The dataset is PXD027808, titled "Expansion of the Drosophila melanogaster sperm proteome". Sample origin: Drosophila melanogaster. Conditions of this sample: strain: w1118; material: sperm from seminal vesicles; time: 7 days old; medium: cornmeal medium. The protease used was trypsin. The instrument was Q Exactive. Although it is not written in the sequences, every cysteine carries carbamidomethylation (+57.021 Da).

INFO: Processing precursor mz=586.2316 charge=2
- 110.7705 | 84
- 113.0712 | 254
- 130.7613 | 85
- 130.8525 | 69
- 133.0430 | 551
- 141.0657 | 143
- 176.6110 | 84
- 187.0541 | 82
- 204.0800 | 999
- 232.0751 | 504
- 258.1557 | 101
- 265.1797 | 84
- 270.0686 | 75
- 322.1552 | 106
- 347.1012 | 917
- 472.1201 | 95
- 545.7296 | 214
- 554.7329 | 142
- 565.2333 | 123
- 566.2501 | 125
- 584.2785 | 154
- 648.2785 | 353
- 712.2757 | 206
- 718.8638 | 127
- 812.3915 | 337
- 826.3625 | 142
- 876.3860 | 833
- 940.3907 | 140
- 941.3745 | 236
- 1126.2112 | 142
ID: CADLM[Oxidation]NEM[Oxidation]R
Assignment confidence: almost certain, 99%
Runners-up: none close
Mass error: +1.6 ppm; Bonds covered: 5 of 8; Protein: Dynein, axonemal, heavy chain 3, isoform D (Dnah3, Q9VZ77); Location: 586-594; Precursor neutral mass: 1170.449 Da; Residues the ladder does not order: C1-A2, N6-E7, M8-R9
Annotation: 322.1552 y2, 565.2333 y4, 712.2757 y5, 940.3907 y7, 232.0751 b2, 347.1012 b3, 258.1557 y2-CH4SO, 648.2785 y5-CH4SO, 876.3860 y7-CH4SO, 133.0430 a1, 204.0800 a2